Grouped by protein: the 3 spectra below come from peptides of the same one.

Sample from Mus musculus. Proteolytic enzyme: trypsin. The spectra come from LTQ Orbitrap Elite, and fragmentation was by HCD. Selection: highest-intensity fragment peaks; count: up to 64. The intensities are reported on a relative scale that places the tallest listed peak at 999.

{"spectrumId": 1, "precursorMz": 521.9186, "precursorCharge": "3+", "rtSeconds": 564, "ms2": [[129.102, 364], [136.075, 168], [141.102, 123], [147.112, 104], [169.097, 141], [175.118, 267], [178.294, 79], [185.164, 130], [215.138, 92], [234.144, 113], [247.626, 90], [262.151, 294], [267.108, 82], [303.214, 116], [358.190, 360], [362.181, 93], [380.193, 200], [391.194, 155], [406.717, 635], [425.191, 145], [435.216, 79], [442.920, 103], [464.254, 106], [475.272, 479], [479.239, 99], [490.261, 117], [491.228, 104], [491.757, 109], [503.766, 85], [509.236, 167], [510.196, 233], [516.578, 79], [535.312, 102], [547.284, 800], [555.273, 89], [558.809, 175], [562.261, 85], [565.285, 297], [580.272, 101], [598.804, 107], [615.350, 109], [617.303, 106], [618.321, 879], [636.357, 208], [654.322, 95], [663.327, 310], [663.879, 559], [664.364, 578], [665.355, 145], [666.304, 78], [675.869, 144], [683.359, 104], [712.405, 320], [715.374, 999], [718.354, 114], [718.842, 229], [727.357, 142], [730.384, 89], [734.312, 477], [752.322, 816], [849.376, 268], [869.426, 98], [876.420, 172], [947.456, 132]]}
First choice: EIHEAGDPPAGVESR - high, 99%
Ions assigned: int. PA-CO (141.102), int. PA (169.097), y1+ (175.118), a2+ (215.138), y2+ (262.151), int. HE (267.108), y7++ (358.190), b3-H2O+ (362.181), b3+ (380.193), y3+ (391.194), y8++ (406.717), b8++ (425.191), y4+ (490.261), b4-H2O+ (491.228), b4+ (509.236), y5+ (547.284), b5-H2O+ (562.261), b5+ (580.272), y6+ (618.321), y7+ (715.374), b7-H2O+ (734.312), b7+ (752.322), b8+ (849.376)

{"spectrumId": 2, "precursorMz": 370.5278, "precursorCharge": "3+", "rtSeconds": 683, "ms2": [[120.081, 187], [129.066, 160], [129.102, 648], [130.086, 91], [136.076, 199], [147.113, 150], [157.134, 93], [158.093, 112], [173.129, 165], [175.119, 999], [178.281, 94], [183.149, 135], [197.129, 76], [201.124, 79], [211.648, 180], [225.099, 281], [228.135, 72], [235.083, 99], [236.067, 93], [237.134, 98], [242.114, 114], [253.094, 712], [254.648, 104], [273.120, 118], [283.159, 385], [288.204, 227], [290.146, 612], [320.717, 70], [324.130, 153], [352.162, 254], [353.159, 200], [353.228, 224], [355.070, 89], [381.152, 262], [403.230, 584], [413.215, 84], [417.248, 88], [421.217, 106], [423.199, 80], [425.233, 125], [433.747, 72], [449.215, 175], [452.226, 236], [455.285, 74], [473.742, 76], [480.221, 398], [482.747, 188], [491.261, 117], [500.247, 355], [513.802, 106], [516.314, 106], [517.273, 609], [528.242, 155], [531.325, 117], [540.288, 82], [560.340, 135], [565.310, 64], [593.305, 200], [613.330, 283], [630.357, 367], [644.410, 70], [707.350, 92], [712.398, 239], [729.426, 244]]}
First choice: GADHVLNLDR - high, 99%
Ions assigned: b2+ (129.066), y1-NH3+ (158.093), y1+ (175.119), int. DH-CO (225.099), int. LN (228.135), int. HV (237.134), int. DH (253.094), y2-NH3+ (273.120), y2+ (290.146), int. ADH (324.130), int. DHV (352.162), a4+ (353.159), b4+ (381.152), y3+ (403.230), int. ADHV (423.199), y7-NH3++ (425.233), y7++ (433.747), a5+ (452.226), b5+ (480.221), y8-NH3++ (482.747), y8++ (491.261), y4-NH3+ (500.247), y4+ (517.273), a6+ (565.310), b6+ (593.305), y5-NH3+ (613.330), y5+ (630.357), b7+ (707.350), y6-NH3+ (712.398), y6+ (729.426)

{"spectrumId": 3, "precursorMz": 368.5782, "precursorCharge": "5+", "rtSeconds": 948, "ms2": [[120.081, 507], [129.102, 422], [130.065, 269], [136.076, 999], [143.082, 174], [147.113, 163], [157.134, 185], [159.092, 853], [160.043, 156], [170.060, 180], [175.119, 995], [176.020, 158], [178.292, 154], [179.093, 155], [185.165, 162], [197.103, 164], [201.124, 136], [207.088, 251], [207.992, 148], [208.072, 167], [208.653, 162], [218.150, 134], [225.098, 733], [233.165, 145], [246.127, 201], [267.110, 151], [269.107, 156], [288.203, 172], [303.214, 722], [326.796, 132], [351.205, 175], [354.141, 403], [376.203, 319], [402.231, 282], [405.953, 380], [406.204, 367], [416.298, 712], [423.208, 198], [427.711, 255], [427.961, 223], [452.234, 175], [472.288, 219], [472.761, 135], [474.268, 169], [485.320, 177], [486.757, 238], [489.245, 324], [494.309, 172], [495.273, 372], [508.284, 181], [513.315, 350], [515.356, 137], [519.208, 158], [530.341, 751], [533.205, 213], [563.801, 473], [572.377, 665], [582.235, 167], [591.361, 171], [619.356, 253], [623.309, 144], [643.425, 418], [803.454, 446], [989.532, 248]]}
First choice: MSHEPMHWC(cam)LNLKR - high, 99%
Ions assigned: imm W (159.092), y1+ (175.119), int. SH-CO (197.103), int. SH-H2O (207.088), y3++ (208.653), int. SH (225.098), int. HE (267.110), int. MH (269.107), y2+ (303.214), int. SHE (354.141), y8+++ (376.203), y6++ (402.231), y3+ (416.298), y10+++ (452.234), y7-NH3++ (486.757), y7++ (495.273), y4-NH3+ (513.315), y4+ (530.341), y8++ (563.801), b5+ (582.235), y5+ (643.425), y6+ (803.454), y7+ (989.532)

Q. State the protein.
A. Testis-specific serine kinase substrate (Tsks, O54887).

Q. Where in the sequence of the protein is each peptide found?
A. EIHEAGDPPAGVESR (14-28), MSHEPMHWCLNLKR (62-75), GADHVLNLDR (427-436).

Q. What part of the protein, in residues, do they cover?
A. Coverage by residue: 39 of 585 (7%).